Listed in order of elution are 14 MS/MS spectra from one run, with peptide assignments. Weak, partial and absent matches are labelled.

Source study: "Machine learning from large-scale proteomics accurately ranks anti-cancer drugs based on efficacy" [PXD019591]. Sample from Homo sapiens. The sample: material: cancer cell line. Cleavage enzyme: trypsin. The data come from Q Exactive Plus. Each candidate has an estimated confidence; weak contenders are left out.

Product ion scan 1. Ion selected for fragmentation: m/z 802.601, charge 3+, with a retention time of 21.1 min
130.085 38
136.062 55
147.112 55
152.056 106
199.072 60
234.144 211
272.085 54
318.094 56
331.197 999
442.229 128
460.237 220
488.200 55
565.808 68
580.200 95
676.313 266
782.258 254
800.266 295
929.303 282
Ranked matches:
1) ESEHDSDESSDDDS(+79.97)DSEEPSK (confidence 35%)
2) ESEHDSDESS(+79.97)DDDSDSEEPSK (confidence 30%)
3) ESEHDSDES(+79.97)SDDDSDSEEPSK (confidence 20%)
Positional isomers that this scan does not fully resolve.
Interpreted peaks for the first candidate:
130.085 38 y(1)-NH3
136.062 55 none
147.112 55 y(1)
152.056 106 none
199.072 60 b(2)-H2O
234.144 211 y(2)
272.085 54 none
318.094 56 DSD internal
331.197 999 y(3)
442.229 128 y(4)-H2O
460.237 220 y(4)
488.200 55 y(9)-H3PO4^2
565.808 68 none
580.200 95 b(5)-H2O
676.313 266 y(6)
782.258 254 b(7)-H2O
800.266 295 b(7)
929.303 282 b(8)

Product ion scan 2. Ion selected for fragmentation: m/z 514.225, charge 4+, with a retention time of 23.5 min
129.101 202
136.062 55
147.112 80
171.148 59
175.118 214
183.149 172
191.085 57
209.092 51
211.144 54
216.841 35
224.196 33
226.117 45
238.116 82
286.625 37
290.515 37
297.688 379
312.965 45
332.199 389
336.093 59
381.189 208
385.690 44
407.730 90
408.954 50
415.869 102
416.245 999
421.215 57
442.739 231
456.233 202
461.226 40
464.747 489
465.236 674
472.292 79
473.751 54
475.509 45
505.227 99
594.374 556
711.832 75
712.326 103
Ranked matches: unknown

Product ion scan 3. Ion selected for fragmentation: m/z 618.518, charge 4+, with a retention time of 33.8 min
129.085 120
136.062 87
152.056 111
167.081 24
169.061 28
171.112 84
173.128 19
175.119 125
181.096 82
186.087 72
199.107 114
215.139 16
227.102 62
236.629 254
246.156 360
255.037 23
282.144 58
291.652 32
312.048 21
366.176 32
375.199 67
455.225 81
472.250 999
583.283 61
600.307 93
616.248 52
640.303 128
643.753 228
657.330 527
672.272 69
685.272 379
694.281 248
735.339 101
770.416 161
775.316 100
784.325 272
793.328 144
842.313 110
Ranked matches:
1) SS(+79.97)PVNNHHSPGQT(+79.97)PTLGQPEAR (confidence 35%)
2) SS(+79.97)PVNNHHS(+79.97)PGQTPTLGQPEAR (confidence 25%)
3) S(+79.97)SPVNNHHSPGQT(+79.97)PTLGQPEAR (confidence 10%)
4) S(+79.97)SPVNNHHS(+79.97)PGQTPTLGQPEAR (confidence 5%)
Positional isomers that this scan does not fully resolve.
Interpreted peaks for the first candidate:
129.085 120 none
136.062 87 none
152.056 111 none
167.081 24 none
169.061 28 none
171.112 84 LG internal
173.128 19 none
175.119 125 y(1)
181.096 82 PT-H2O internal
186.087 72 GQ internal
199.107 114 PT internal
215.139 16 TL internal
227.102 62 PE internal
236.629 254 y(4)^2
246.156 360 y(2)
255.037 23 b(2)
282.144 58 none
291.652 32 y(5)-H2O^2
312.048 21 none
366.176 32 none
375.199 67 y(3)
455.225 81 y(4)-NH3
472.250 999 y(4)
583.283 61 y(5)-NH3
600.307 93 y(5)
616.248 52 none
640.303 128 y(6)-NH3
643.753 228 none
657.330 527 y(6)
672.272 69 none
685.272 379 none
694.281 248 none
735.339 101 none
770.416 161 y(7)
775.316 100 none
784.325 272 none
793.328 144 none
842.313 110 b(15)-H2O^2

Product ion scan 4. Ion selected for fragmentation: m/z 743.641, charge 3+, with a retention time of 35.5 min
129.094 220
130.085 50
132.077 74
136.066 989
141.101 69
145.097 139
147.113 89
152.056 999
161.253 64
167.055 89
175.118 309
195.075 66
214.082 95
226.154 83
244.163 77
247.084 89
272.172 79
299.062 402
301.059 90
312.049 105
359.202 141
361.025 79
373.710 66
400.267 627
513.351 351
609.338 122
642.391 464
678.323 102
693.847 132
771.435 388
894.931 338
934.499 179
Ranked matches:
1) T(+79.97)ASETRS(+79.97)EGSEYEEIPKR (confidence 15%)
2) T(+79.97)AS(+79.97)ETRSEGSEYEEIPKR (confidence 15%)
3) T(+79.97)ASETRSEGS(+79.97)EYEEIPKR (confidence 15%)
4) TAS(+79.97)ETRS(+79.97)EGSEYEEIPKR (confidence 10%)
Positional isomers that this scan does not fully resolve.
Interpreted peaks for the first candidate:
129.094 220 none
130.085 50 none
132.077 74 none
136.066 989 none
141.101 69 none
145.097 139 none
147.113 89 none
152.056 999 none
161.253 64 none
167.055 89 none
175.118 309 y(1)
195.075 66 none
214.082 95 none
226.154 83 none
244.163 77 none
247.084 89 none
272.172 79 none
299.062 402 none
301.059 90 none
312.049 105 none
359.202 141 none
361.025 79 none
373.710 66 none
400.267 627 y(3)
513.351 351 y(4)
609.338 122 none
642.391 464 y(5)
678.323 102 none
693.847 132 none
771.435 388 y(6)
894.931 338 none
934.499 179 y(7)

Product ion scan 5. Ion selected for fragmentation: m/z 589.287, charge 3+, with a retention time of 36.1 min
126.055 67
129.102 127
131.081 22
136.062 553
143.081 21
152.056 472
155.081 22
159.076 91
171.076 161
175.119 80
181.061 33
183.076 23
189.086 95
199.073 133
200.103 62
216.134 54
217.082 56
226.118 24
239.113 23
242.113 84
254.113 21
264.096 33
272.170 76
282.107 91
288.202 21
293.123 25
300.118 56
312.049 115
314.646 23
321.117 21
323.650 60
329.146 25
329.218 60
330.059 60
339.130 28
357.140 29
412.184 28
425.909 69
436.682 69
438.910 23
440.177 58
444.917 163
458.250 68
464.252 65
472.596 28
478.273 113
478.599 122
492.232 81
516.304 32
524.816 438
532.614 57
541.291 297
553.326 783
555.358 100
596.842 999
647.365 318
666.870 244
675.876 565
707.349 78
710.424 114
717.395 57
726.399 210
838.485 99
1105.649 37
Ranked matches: no confident match

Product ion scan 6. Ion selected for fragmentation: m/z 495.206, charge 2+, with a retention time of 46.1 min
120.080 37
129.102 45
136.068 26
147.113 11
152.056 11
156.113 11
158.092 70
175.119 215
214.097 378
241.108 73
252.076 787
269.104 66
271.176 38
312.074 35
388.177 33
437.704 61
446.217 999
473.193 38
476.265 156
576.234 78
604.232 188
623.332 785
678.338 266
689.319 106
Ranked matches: no reliable match

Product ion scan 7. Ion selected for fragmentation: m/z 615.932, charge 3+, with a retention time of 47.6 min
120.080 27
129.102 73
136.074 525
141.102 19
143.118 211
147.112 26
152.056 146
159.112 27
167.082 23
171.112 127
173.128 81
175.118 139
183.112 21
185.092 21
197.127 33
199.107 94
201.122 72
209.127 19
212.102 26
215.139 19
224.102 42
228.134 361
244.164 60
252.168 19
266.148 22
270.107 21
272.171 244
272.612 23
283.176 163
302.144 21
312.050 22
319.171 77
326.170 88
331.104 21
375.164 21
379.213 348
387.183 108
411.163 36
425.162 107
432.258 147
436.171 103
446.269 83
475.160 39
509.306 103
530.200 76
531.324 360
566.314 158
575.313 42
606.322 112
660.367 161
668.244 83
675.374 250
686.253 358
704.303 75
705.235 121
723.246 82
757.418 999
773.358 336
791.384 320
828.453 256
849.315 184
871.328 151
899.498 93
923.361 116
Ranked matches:
1) TSC(+57.02)GS(+79.97)PNYAAPEVISGR (confidence 60%)
2) T(+79.97)SC(+57.02)GSPNYAAPEVISGR (confidence 20%)
3) TS(+79.97)C(+57.02)GSPNYAAPEVISGR (confidence 15%)
Positional isomers that this scan does not fully resolve.
Interpreted peaks for the first candidate:
120.080 27 none
129.102 73 none
136.074 525 Y immonium
141.102 19 none
143.118 211 none
147.112 26 none
152.056 146 none
159.112 27 none
167.082 23 none
171.112 127 none
173.128 81 IS-CO internal
175.118 139 y(1)
183.112 21 IS-H2O internal
185.092 21 none
197.127 33 none
199.107 94 none
201.122 72 IS internal
209.127 19 none
212.102 26 PN internal
215.139 19 none
224.102 42 none
228.134 361 none
244.164 60 none
252.168 19 none
266.148 22 none
270.107 21 none
272.171 244 none
272.612 23 none
283.176 163 none
302.144 21 y(3)-NH3
312.050 22 none
319.171 77 y(3)
326.170 88 PEV internal
331.104 21 b(3)-H2O
375.164 21 PNY internal
379.213 348 y(7)^2
387.183 108 none
411.163 36 none
425.162 107 none
432.258 147 y(4)
436.171 103 none
446.269 83 none
475.160 39 b(5)-H3PO4
509.306 103 none
530.200 76 none
531.324 360 y(5)
566.314 158 none
575.313 42 none
606.322 112 none
660.367 161 y(6)
668.244 83 none
675.374 250 none
686.253 358 b(7)-H3PO4
704.303 75 none
705.235 121 none
723.246 82 none
757.418 999 y(7)
773.358 336 none
791.384 320 none
828.453 256 y(8)
849.315 184 b(8)-H3PO4
871.328 151 none
899.498 93 y(9)
923.361 116 none

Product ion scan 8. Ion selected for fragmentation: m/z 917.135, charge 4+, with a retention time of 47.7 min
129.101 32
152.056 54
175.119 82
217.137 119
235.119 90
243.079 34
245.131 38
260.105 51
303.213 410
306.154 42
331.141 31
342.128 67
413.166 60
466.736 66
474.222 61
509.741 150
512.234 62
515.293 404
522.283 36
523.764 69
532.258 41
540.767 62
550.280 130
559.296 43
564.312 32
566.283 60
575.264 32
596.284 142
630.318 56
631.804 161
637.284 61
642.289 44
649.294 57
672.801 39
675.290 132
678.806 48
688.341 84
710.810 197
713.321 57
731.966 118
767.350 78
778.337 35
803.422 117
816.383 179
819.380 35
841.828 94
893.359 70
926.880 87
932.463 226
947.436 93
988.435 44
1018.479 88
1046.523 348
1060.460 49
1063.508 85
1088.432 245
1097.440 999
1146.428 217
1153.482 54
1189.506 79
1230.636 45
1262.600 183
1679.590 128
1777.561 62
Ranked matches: no confident match

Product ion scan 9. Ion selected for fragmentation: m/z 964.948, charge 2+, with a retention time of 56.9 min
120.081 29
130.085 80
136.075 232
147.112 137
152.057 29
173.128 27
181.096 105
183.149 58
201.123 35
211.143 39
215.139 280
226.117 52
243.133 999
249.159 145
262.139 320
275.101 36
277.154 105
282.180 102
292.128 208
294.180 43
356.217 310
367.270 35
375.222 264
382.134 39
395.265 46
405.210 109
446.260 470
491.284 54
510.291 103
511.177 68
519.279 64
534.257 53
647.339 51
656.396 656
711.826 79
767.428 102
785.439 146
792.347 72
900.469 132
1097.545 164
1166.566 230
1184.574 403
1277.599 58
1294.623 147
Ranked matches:
1) LEIYQSS(+79.97)QDEPIALDK (confidence 90%)
2) LEIYQS(+79.97)SQDEPIALDK (confidence 5%)
Positional isomers that this scan does not fully resolve.
Interpreted peaks for the first candidate:
120.081 29 none
130.085 80 y(1)-NH3
136.075 232 Y immonium
147.112 137 y(1)
152.057 29 none
173.128 27 none
181.096 105 none
183.149 58 PI-CO internal
201.123 35 none
211.143 39 PI internal
215.139 280 a(2)
226.117 52 none
243.133 999 b(2)
249.159 145 IY-CO internal
262.139 320 y(2)
275.101 36 none
277.154 105 IY internal
282.180 102 PIA internal
292.128 208 YQ internal
294.180 43 none
356.217 310 b(3)
367.270 35 none
375.222 264 y(3)
382.134 39 none
395.265 46 PIAL internal
405.210 109 IYQ internal
446.260 470 y(4)
491.284 54 a(4)
510.291 103 PIALD internal
511.177 68 none
519.279 64 b(4)
534.257 53 EIYQ internal
647.339 51 b(5)
656.396 656 y(6)
711.826 79 none
767.428 102 y(7)-H2O
785.439 146 y(7)
792.347 72 none
900.469 132 y(8)
1097.545 164 y(10)-H3PO4
1166.566 230 none
1184.574 403 y(11)-H3PO4
1277.599 58 none
1294.623 147 none

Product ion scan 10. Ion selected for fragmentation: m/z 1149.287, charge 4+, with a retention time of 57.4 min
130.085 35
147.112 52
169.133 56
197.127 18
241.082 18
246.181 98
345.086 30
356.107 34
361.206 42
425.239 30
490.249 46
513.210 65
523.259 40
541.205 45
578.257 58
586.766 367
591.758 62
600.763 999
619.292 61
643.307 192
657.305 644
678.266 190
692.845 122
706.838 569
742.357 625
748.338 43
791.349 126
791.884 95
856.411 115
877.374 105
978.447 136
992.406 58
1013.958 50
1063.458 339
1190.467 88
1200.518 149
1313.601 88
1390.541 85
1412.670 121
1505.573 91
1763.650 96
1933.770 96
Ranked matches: not identified

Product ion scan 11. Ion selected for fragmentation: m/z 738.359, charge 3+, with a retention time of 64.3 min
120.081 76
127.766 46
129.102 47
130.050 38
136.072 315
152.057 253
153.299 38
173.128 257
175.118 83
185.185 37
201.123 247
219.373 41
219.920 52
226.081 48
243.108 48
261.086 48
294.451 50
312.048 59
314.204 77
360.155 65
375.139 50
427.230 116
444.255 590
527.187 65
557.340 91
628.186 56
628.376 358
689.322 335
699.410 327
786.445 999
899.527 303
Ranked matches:
1) YNS(+79.97)TAGIGDLNQLSAAIPATR (confidence 60%)
2) YNST(+79.97)AGIGDLNQLSAAIPATR (confidence 30%)
Positional isomers that this scan does not fully resolve.
Interpreted peaks for the first candidate:
120.081 76 none
127.766 46 none
129.102 47 none
130.050 38 none
136.072 315 none
152.057 253 none
153.299 38 none
173.128 257 LS-CO internal
175.118 83 y(1)
185.185 37 none
201.123 247 LS internal
219.373 41 none
219.920 52 none
226.081 48 none
243.108 48 NQ internal
261.086 48 b(2)-NH3
294.451 50 none
312.048 59 none
314.204 77 none
360.155 65 none
375.139 50 none
427.230 116 y(4)-NH3
444.255 590 y(4)
527.187 65 none
557.340 91 y(5)
628.186 56 none
628.376 358 y(6)
689.322 335 b(7)-H3PO4
699.410 327 y(7)
786.445 999 y(8)
899.527 303 y(9)

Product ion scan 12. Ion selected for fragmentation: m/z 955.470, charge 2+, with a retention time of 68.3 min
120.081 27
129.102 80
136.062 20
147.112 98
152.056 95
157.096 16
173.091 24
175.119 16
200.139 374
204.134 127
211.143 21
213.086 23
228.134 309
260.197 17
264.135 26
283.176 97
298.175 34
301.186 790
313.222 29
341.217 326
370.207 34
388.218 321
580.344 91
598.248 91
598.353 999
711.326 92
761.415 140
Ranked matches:
1) NLLLS(+79.97)GDNELYPLSPGK (confidence 99%)
Interpreted peaks:
120.081 27 none
129.102 80 y(1)-H2O
136.062 20 none
147.112 98 y(1)
152.056 95 none
157.096 16 none
173.091 24 none
175.119 16 none
200.139 374 a(2)
204.134 127 y(2)
211.143 21 PL internal
213.086 23 none
228.134 309 b(2)
260.197 17 none
264.135 26 none
283.176 97 y(3)-H2O
298.175 34 PLS internal
301.186 790 y(3)
313.222 29 a(3)
341.217 326 b(3)
370.207 34 y(4)-H2O
388.218 321 y(4)
580.344 91 b(6)-H3PO4
598.248 91 none
598.353 999 y(6)
711.326 92 none
761.415 140 y(7)

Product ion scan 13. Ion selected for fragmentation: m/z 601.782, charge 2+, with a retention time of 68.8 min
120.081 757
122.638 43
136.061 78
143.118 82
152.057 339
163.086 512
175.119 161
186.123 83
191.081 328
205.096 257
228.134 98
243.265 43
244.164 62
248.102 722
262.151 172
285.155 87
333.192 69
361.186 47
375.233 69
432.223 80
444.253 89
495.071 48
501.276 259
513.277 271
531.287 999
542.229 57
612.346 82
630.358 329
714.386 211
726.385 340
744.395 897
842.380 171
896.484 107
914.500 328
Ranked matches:
1) GQQPC(+57.02)TVAEGR (confidence 45%)
Interpreted peaks:
120.081 757 none
122.638 43 none
136.061 78 none
143.118 82 none
152.057 339 none
163.086 512 none
175.119 161 y(1)
186.123 83 none
191.081 328 none
205.096 257 none
228.134 98 none
243.265 43 none
244.164 62 none
248.102 722 none
262.151 172 none
285.155 87 none
333.192 69 none
361.186 47 y(3)
375.233 69 none
432.223 80 y(4)
444.253 89 none
495.071 48 none
501.276 259 none
513.277 271 y(5)-H2O
531.287 999 y(5)
542.229 57 none
612.346 82 none
630.358 329 none
714.386 211 none
726.385 340 none
744.395 897 none
842.380 171 b(8)
896.484 107 none
914.500 328 none

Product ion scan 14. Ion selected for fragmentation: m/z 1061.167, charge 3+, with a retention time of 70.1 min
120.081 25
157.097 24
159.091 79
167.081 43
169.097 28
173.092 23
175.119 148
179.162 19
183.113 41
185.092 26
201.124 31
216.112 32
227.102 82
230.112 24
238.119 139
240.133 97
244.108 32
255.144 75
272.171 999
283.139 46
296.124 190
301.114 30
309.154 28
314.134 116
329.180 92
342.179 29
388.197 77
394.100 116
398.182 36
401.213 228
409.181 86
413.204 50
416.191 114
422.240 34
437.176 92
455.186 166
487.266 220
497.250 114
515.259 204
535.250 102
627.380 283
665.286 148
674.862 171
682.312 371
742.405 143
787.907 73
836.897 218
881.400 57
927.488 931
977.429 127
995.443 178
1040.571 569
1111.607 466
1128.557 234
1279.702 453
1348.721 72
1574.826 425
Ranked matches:
1) VTAGWPSEPGQGDLNPES(+79.97)PAALGQDLLEPR (confidence 99%)
Interpreted peaks:
120.081 25 none
157.097 24 PS-CO internal
159.091 79 W immonium
167.081 43 PS-H2O internal
169.097 28 PA internal
173.092 23 TA internal
175.119 148 y(1)
179.162 19 none
183.113 41 b(2)-H2O
185.092 26 PS internal
201.124 31 b(2)
216.112 32 GW-CO internal
227.102 82 EP internal
230.112 24 TAG internal
238.119 139 none
240.133 97 PAA internal
244.108 32 GW internal
255.144 75 y(2)-NH3
272.171 999 y(2)
283.139 46 PGQ internal
296.124 190 PSE-H2O internal
301.114 30 QGD internal
309.154 28 none
314.134 116 PSE internal
329.180 92 b(4)
342.179 29 none
388.197 77 none
394.100 116 PES(+79.97) internal
398.182 36 none
401.213 228 y(3)
409.181 86 none
413.204 50 none
416.191 114 TAGW internal
422.240 34 none
437.176 92 none
455.186 166 PGQGD internal
487.266 220 a(5)
497.250 114 b(5)-H2O
515.259 204 b(5)
535.250 102 none
627.380 283 y(5)
665.286 148 none
674.862 171 y(13)-H3PO4^2
682.312 371 none
742.405 143 y(6)
787.907 73 y(15)-H3PO4^2
836.897 218 y(15)^2
881.400 57 none
927.488 931 y(8)
977.429 127 none
995.443 178 none
1040.571 569 y(9)
1111.607 466 y(10)
1128.557 234 y(22)-H3PO4^2
1279.702 453 y(12)
1348.721 72 y(13)-H3PO4
1574.826 425 y(15)-H3PO4